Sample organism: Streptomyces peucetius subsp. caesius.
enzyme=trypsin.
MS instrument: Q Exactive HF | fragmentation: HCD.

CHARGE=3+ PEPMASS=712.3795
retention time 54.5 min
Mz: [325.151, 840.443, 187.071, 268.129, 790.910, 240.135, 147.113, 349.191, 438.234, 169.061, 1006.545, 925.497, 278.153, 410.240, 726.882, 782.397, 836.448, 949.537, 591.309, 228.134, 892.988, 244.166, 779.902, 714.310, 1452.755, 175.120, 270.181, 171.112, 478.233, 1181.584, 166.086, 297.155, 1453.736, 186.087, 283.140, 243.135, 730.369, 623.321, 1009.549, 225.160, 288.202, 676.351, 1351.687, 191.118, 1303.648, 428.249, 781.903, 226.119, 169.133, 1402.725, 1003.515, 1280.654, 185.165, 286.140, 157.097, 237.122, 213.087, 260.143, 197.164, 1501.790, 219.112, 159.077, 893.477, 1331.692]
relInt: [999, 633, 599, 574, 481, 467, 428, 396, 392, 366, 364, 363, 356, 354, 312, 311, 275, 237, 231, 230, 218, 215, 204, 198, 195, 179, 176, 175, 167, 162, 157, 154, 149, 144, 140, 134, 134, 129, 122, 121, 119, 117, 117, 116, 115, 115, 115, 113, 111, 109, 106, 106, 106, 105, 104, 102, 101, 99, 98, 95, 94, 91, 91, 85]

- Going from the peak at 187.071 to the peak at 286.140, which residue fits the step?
  Gap: 99.069 | Match: valine (V) | Residue mass: 99.068

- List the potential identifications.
  EGVGLVQTAVGDRYVLEAMK
Confidence: very strong, 99%

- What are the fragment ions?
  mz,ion
325.151,b4-H2O
840.443,y15++
187.071,b2
268.129,b3-H2O
790.910,y14++
147.113,y1
349.191,y3
438.234,b5-H2O
169.061,b2-H2O
925.497,y17++
278.153,y2
726.882,y13++
782.397,y14-NH3++
228.134,int VQ
1452.755,y13
270.181,int VGL
171.112,int GL
478.233,y4
243.135,int LE
1009.549,y8
676.351,y12++
781.903,y14-H2O++
286.140,b3
157.097,int GV
260.143,y2-H2O
159.077,a2